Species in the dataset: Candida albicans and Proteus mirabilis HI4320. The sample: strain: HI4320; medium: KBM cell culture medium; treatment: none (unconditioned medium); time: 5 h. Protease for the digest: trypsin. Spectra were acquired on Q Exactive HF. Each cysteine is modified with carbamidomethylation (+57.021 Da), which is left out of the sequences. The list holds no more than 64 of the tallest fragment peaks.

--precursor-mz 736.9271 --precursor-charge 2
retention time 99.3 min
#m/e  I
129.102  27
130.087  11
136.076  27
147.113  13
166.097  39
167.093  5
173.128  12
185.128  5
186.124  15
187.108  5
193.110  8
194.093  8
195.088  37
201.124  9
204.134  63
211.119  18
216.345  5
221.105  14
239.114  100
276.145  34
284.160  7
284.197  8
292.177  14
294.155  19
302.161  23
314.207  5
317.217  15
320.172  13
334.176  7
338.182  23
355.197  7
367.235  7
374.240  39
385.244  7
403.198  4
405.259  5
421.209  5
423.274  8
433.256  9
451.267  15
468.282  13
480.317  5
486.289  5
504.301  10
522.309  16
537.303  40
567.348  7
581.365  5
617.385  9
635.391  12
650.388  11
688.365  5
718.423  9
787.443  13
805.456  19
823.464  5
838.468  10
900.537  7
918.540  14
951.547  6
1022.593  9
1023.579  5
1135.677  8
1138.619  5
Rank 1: HTVIALTSIYGIGK [0.99]
Chemical formula: C68H113N17O19; Theoretical neutral mass: 1471.8399 Da; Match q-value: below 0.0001; Protein's organism: Proteus mirabilis
Annotation:
mz,ion
147.113,y_1
204.134,y_2
317.217,y_3
374.240,y_4
537.303,y_5
650.388,y_6
838.468,y_8
951.547,y_9
1022.593,y_10
1135.677,y_11
239.114,b_2
338.182,b_3
451.267,b_4
522.309,b_5
635.391,b_6
823.464,b_8
129.102,y_1-H2O
130.087,y_1-NH3
186.124,y_2-H2O
187.108,y_2-NH3
221.105,b_2-H2O
320.172,b_3-H2O
433.256,b_4-H2O
718.423,b_7-H2O
805.456,b_8-H2O
918.540,b_9-H2O
1138.619,b_11-H2O
211.119,a_2
423.274,a_4
173.128,internal TV-CO
185.128,internal IA
201.124,internal TV
284.197,internal VIA
314.207,internal TVI
334.176,internal IYG
385.244,internal TVIA
421.209,internal SIYG
136.076,immonium Y